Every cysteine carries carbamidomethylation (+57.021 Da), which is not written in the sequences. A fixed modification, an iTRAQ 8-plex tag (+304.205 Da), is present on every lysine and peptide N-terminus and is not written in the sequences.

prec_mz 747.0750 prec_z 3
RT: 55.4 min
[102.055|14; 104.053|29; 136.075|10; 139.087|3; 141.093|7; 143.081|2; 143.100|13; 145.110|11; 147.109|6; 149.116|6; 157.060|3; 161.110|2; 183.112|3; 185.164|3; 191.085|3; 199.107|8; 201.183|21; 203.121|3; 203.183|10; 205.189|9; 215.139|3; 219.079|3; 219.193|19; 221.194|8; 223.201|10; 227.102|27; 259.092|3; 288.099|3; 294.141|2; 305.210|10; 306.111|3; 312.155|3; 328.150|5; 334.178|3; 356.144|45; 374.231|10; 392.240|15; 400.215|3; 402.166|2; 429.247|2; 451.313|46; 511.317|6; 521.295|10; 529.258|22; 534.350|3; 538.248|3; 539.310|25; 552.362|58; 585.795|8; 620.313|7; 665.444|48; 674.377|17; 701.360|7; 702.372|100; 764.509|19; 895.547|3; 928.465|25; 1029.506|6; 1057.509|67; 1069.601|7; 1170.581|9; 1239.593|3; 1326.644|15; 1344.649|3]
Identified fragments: 451.313 [y(1) +K], 552.362 [y(2) +T], 665.444 [y(3) +L], 764.509 [y(4) +V], 895.547 [y(5) +M], 1069.601 [y(7) +SS], 392.240 [b(1) +S], 539.310 [b(2) +F], 702.372 [b(3) +Y], 928.465 [b(5) +PE], 1057.509 [b(6) +E], 1170.581 [b(7) +I], 1344.649 [b(9) +SS], 534.350 [y(2)-H2O], 521.295 [b(2)-H2O], 1239.593 [b(8)-H2O], 1326.644 [b(9)-H2O], 511.317 [a(2)], 674.377 [a(3)], 1029.506 [a(6)], 191.085 [internal SM-CO], 199.107 [internal PE-CO], 215.139 [internal LT], 219.079 [internal SM], 227.102 [internal PE], 259.092 [internal EE], 288.099 [internal SSM-H2O], 306.111 [internal SSM], 356.144 [internal PEE], 102.055 [imm(E)], 104.053 [imm(M)], 136.075 [imm(Y)], 305.210 [tag ion]
Putative peptide: SFYPEEISSMVLTK
Probability: 99%
PTMs: only the fixed ones
Molecular formula: C88[13C]14H163N21[15N]2O30S
Calculated mass: 2238.2067 Da
Error: -1.6 ppm
Order taken from the database: P4-E5

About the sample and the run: Proteins were cut into peptides with trypsin. The mass spectrometer used for acquisition was Q Exactive.